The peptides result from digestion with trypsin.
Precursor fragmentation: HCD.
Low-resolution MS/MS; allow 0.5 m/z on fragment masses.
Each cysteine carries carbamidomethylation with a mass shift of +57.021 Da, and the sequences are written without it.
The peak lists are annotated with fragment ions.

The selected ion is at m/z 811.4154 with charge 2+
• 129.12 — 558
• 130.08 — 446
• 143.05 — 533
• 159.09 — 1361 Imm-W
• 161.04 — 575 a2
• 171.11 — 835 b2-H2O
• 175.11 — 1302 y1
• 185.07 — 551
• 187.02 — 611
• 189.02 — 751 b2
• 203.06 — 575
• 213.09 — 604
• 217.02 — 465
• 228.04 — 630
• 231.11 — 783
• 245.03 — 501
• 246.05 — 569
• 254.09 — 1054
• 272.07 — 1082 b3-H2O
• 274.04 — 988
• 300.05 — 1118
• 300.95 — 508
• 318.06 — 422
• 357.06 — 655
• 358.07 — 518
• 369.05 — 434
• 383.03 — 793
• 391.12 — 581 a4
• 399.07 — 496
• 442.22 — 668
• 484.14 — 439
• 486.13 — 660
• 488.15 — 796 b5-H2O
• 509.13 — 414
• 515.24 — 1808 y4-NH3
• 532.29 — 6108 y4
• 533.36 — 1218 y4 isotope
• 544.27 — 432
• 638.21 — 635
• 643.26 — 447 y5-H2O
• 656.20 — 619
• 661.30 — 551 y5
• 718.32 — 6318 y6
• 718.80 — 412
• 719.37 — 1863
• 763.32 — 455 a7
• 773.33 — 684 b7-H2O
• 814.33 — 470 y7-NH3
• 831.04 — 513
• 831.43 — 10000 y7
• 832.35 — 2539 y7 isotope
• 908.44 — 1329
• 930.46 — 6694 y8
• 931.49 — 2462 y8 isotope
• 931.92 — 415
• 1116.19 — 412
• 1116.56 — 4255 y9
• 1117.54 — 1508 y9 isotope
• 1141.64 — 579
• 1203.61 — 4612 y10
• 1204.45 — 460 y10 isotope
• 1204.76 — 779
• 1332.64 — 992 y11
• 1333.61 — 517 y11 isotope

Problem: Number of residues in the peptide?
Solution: Its length is 14 residues.

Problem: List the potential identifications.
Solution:
1) TSTESWVLGEPFLR 99%

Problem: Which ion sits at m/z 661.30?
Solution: The peak at m/z 661.30 is the ion y5, which here means the last 5 residues (EPFLR), charge 1+.

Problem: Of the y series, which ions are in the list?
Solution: y1, y4, y5, y6, y7, y8, y9, y10 and y11.

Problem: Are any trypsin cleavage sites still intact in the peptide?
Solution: No.

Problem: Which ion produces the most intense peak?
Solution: mz=831.43; ion=y7; description=the last 7 residues (LGEPFLR), charge 1+